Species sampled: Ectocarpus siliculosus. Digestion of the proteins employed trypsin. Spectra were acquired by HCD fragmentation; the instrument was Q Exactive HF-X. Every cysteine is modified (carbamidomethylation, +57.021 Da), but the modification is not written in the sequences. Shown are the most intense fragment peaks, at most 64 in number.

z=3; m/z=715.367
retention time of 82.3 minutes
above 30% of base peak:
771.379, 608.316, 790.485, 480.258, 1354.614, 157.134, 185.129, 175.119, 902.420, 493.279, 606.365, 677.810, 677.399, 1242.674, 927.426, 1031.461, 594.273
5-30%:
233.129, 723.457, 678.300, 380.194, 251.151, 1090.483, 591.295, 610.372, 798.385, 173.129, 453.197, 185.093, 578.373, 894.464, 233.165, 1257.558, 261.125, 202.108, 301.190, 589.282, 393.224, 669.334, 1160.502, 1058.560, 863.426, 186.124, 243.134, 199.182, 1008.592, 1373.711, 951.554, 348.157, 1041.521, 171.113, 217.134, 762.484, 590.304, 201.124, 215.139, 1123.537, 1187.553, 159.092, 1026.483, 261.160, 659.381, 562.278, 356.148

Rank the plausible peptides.
ALLELHLPPEEMYQSFAR
How sure: high, 99%
Also possible: none close

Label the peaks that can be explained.
157.134 = a2, 175.119 = y1, 185.129 = b2, 215.139 = int. LE-CO, 243.134 = int. LE, 251.151 = int. LH, 356.148 = int. PEE, 380.194 = int. ELH, 393.224 = y3, 453.197 = int. PPEE, 480.258 = y4, 493.279 = int. LELH, 590.304 = y5-H2O, 591.295 = y5-NH3, 608.316 = y5, 677.399 = b6, 677.810 = y11++, 762.484 = a7, 771.379 = y6, 790.485 = b7, 902.420 = y7, 1031.461 = y8, 1160.502 = y9, 1242.674 = b11, 1257.558 = y10, 1354.614 = y11, 1373.711 = b12
Apparently also in the isolation window: SGRPVILIDGPFGDYEALVK, charge 3, m/z 716.05; its peaks: 610.372 = b6, 723.457 = b7, 894.464 = y8, 1008.592 = b10, 1041.521 = y9